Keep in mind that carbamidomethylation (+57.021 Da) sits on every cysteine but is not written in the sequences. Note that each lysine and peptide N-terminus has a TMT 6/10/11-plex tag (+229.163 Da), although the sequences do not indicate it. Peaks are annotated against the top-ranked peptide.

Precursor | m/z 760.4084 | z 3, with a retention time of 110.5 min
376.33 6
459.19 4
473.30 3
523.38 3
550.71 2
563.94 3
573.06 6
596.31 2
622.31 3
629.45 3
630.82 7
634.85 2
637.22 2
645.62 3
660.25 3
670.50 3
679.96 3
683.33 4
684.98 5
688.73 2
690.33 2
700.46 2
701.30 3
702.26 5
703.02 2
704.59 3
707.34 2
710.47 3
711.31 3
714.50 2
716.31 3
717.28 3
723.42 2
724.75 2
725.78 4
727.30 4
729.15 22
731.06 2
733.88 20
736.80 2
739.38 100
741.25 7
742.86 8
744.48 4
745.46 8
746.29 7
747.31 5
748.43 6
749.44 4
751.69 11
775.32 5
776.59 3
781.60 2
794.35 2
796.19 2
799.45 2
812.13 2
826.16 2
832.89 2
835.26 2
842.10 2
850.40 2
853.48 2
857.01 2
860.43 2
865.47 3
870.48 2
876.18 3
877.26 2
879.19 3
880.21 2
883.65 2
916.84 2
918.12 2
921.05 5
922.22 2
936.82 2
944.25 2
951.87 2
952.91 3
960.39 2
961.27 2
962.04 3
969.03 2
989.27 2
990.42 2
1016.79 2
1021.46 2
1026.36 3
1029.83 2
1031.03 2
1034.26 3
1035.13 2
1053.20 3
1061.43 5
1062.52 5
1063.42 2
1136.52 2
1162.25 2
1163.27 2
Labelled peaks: y1 = 376.33, y2 = 523.38, y3 = 660.25, b4 = 629.45, y4-18 = 729.15, a3 = 473.30
Proposed sequence: LGTQEYLQQLESHM(ox)K
Conf.: firm
Chemical formula: C94[13C]8H165N23[15N]2O31S
Calculated monoisotopic mass: 2278.2033 Da
Explained intensity: 9%
Bond coverage: 4 of 14

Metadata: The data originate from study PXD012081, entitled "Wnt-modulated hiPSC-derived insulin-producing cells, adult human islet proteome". Organism: Homo sapiens. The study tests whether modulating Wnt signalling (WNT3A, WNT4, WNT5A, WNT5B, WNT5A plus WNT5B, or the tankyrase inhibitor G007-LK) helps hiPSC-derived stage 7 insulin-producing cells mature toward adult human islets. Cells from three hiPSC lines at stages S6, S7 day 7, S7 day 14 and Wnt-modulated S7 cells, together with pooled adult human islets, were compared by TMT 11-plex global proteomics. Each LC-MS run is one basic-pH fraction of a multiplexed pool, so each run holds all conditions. Recorded for this sample: run type: fraction series; material: hiPSC-derived pancreatic endocrine cells and adult pancreatic islets (mixed in TMT pool); extract: basic pH reversed-phase peptide fraction. Enzyme used for proteolysis: trypsin. Mass spectrometer: Orbitrap Fusion. Fragmentation method: CID. Low-resolution MS/MS; allow 0.5 m/z on fragment masses.